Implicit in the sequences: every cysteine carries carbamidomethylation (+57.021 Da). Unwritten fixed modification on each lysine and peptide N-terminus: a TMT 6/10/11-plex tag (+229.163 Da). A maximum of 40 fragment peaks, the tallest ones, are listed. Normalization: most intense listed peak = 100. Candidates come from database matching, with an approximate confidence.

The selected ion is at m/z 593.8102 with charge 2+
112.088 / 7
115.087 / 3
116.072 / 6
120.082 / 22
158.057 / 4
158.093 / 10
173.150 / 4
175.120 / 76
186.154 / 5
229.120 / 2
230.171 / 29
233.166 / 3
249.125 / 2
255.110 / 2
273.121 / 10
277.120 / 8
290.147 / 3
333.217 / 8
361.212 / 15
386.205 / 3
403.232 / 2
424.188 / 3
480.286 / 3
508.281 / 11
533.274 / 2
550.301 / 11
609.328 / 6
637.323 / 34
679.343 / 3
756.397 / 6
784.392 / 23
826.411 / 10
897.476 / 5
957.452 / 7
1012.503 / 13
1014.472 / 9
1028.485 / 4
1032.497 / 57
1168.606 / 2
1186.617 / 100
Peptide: MFEFLDR (0.99)
Calculated monoisotopic mass: 1185.6055 Da
Error: +0.3 ppm
Bonds covered: 6 of 6
Species: Cupriavidus necator
Stretches of unproven order: none
Peak identities: 175.120 y1, 290.147 y2, 403.232 y3, 550.301 y4, 679.343 y5, 826.411 y6, 361.212 b1, 508.281 b2, 637.323 b3, 784.392 b4, 897.476 b5, 1012.503 b6, 158.093 y1-NH3, 273.121 y2-NH3, 386.205 y3-NH3, 533.274 y4-NH3, 333.217 a1, 480.286 a2, 609.328 a3, 756.397 a4, 1186.617 precursor, 229.120 int. LD, 249.125 int. FE-CO, 277.120 int. FE, 424.188 int. FEF, 112.088 imm(R-NH3), 120.082 imm(F), 230.171 intact tag

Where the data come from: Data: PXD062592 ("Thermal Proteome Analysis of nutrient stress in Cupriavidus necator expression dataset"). Source organism: Cupriavidus necator H16. Conditions of this sample: strain: H16; material: cells. Enzyme: trypsin. Acquired on Q Exactive. Fragments with a clear isotope pattern were recalculated as singly charged ions.